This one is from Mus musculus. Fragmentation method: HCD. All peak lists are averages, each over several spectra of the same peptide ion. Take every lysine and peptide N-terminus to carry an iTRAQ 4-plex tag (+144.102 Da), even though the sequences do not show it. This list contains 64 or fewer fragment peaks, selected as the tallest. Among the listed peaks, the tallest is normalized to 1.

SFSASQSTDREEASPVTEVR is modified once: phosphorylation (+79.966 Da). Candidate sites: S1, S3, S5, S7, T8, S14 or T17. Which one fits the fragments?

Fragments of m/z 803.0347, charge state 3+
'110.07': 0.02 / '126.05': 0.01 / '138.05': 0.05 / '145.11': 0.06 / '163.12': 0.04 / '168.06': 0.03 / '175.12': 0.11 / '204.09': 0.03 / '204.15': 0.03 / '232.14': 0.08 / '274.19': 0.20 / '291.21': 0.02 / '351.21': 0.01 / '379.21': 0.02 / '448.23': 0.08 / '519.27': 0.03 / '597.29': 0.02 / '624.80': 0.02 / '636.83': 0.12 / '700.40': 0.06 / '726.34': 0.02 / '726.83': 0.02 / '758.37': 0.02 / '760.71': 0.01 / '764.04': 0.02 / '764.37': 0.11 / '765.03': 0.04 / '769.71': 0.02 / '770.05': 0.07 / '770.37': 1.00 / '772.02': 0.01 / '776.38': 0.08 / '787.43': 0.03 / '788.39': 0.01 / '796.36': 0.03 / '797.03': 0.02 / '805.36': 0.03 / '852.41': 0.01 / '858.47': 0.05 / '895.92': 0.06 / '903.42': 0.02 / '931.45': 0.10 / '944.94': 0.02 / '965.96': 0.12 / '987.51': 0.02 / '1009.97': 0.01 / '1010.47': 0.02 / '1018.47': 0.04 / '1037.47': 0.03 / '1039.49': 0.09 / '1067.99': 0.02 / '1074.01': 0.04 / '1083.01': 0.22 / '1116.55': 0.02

The fragment evidence, b1 at 232.14 and b2 at 379.21, agrees with S3 but not with S1. Localization to S3 is in line with y16++ at 895.92 and y17++ at 931.45; localization to S5 is not. Placement on S3 fits y14++ at 788.39, y16++ at 895.92 and y17++ at 931.45; placement on S7 does not. S3 is the modified position, so the peptide reads SFS[Phospho]ASQSTDREEASPVTEVR.

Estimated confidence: 0.98
Peak identities:
- 145.11: intact tag
- 175.12: y1
- 204.15: a1
- 232.14: b1
- 274.19: y2
- 351.21: a2
- 379.21: b2
- 448.23: b3-H3PO4
- 519.27: b4-H3PO4
- 597.29: b10-H3PO4++
- 636.83: y11++
- 700.40: y6
- 770.37: prec-H3PO4+++
- 787.43: y7
- 788.39: y14++
- 797.03: prec-H2O+++
- 805.36: b14-H3PO4++
- 852.41: y15++
- 858.47: y8
- 895.92: y16++
- 903.42: b16-H3PO4++
- 931.45: y17++
- 965.96: y18-H3PO4++
- 987.51: y9
- 1018.47: b18-H3PO4++
- 1037.47: b9-H3PO4
- 1039.49: y19-H3PO4++
- 1116.55: y10